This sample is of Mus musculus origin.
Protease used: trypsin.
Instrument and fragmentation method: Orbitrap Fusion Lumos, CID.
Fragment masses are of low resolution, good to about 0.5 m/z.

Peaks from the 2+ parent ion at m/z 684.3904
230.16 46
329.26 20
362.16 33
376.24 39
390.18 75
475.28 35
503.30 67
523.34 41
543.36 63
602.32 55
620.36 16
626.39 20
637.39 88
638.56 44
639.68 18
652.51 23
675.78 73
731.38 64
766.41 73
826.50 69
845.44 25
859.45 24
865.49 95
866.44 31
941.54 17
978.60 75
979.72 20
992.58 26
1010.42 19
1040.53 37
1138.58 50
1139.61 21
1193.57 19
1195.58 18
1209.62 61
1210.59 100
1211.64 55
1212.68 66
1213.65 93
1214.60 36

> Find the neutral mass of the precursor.
It is 1366.766 Da, since (m/z − 1.00728) × 2 gives that value.

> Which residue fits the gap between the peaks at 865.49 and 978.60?
The match is leucine or isoleucine (L/I): gap 113.11, residue mass 113.08.

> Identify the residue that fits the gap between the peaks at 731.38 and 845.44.
The gap comes to 114.06. The residue that fits is asparagine (N), residue mass 114.04.

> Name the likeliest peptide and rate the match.
(+229.16)-C(+57.02)IVENFK(+229.16)
P(correct): 99%

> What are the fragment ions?
362.16 (a1); 376.24 (y1); 390.18 (b1); 475.28 (a2); 503.30 (b2); 523.34 (y2); 602.32 (b3); 620.36 (y3-NH3); 637.39 (y3); 638.56 (y3 isotope); 731.38 (b4); 766.41 (y4); 845.44 (b5); 865.49 (y5); 866.44 (y5 isotope); 978.60 (y6); 979.72 (y6 isotope); 992.58 (b6)

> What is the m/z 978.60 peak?
The ion at m/z 978.60 is y6, corresponding to the last 6 residues (IVENFK), charge 1+.

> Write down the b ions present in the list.
b1, b2, b3, b4, b5 and b6.